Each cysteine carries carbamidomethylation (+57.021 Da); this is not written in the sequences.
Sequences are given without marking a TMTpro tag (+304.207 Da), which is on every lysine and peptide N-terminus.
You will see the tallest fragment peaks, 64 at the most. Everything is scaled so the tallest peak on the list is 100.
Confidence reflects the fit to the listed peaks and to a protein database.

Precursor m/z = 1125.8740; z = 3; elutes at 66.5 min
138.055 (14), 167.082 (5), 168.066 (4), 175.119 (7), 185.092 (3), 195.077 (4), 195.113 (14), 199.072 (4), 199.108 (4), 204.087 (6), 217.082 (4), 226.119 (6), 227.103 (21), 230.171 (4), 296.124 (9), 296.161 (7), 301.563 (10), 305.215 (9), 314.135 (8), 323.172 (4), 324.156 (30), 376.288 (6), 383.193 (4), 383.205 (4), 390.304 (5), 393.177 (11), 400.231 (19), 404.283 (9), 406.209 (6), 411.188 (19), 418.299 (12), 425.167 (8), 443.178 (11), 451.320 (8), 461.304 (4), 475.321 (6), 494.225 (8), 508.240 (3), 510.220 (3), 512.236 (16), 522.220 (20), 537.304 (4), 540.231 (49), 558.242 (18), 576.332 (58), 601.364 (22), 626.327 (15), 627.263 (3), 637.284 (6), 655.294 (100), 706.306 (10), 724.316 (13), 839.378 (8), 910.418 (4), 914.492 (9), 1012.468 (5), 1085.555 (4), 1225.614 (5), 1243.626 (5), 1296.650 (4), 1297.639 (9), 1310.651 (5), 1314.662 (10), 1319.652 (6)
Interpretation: VGDPPQTLPEEPM[+15.9949]EVQGAERTS[+79.9663]PEPQR selected as M+1 40%; alternatively VGDPPQT[+79.9663]LPEEPM[+15.9949]EVQGAERTSPEPQR selected as M+1 10%; alternatively VGDPPQTLPEEPM[+15.9949]EVQGAERT[+79.9663]SPEPQR selected as M+1 5%; alternatively something unlisted 45%
Neutral mass: 3374.600 Da (M+1 peak)
What each peak is (best match):
138.055 14 unassigned
167.082 5 unassigned
168.066 4 unassigned
175.119 7 y1+
185.092 3 unassigned
195.077 4 unassigned
195.113 14 unassigned
199.072 4 unassigned
199.108 4 unassigned
204.087 6 unassigned
217.082 4 unassigned
226.119 6 unassigned
227.103 21 unassigned
230.171 4 unassigned
296.124 9 unassigned
296.161 7 unassigned
301.563 10 unassigned
305.215 9 intact tag
314.135 8 unassigned
323.172 4 unassigned
324.156 30 unassigned
376.288 6 a1+
383.193 4 unassigned
383.205 4 y3-NH3+
390.304 5 unassigned
393.177 11 unassigned
400.231 19 y3+
404.283 9 b1+
406.209 6 unassigned
411.188 19 unassigned
418.299 12 unassigned
425.167 8 unassigned
443.178 11 unassigned
451.320 8 unassigned
461.304 4 b2+
475.321 6 unassigned
494.225 8 unassigned
508.240 3 unassigned
510.220 3 unassigned
512.236 16 unassigned
522.220 20 unassigned
537.304 4 unassigned
540.231 49 unassigned
558.242 18 unassigned
576.332 58 b3+
601.364 22 unassigned
626.327 15 y5+
627.263 3 unassigned
637.284 6 unassigned
655.294 100 unassigned
706.306 10 unassigned
724.316 13 unassigned
839.378 8 unassigned
910.418 4 unassigned
914.492 9 unassigned
1012.468 5 unassigned
1085.555 4 unassigned
1225.614 5 unassigned
1243.626 5 unassigned
1296.650 4 unassigned
1297.639 9 unassigned
1310.651 5 unassigned
1314.662 10 unassigned
1319.652 6 unassigned

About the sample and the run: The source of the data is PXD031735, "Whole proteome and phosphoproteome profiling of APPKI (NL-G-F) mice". The sample comes from Mus musculus. Brain proteome and phosphoproteome of APP knock-in (NL-G-F) mice were profiled with TMT labelling and compared with wild type controls to understand molecular changes in amyloid pathology. Experimental condition: material: brain. The sample was digested using trypsin. The mass spectrometer used was Q Exactive HF, with HCD as the fragmentation method.